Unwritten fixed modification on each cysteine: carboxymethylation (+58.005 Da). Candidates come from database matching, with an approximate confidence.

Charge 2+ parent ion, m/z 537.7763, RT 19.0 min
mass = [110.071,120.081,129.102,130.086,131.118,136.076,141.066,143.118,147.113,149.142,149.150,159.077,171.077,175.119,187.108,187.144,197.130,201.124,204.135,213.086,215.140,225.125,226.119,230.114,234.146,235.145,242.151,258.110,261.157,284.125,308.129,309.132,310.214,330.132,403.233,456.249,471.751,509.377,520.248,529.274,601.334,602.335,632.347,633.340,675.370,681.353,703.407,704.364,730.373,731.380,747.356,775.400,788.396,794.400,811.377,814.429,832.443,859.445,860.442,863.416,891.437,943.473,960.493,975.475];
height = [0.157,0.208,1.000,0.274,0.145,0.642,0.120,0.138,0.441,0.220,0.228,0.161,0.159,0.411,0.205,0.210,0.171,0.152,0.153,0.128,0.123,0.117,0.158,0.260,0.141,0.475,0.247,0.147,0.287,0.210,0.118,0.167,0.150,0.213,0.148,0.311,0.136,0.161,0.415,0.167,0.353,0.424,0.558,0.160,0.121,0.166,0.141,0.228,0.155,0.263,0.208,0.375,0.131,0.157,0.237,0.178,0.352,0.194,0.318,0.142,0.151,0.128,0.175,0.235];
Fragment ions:
129.102	y1-18
130.086	y1-17
147.113	y1
187.108	a2
261.157	y2
330.132	b3
403.233	y4
632.347	y6
860.442	y8
975.475	y9
Rank 1: VS[Formyl]DLTQAANK
Posterior probability: 0.50
Also possible: [Formyl]-VSDLTQAANK (0.35)
Positional isomers that this scan does not fully resolve.
Measured neutral mass: 1073.538 Da

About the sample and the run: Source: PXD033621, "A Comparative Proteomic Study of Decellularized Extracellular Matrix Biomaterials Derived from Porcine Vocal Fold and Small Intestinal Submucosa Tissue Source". The sample was obtained from Sus scrofa. Protein cleavage by trypsin. The instrument in this experiment was Orbitrap Fusion.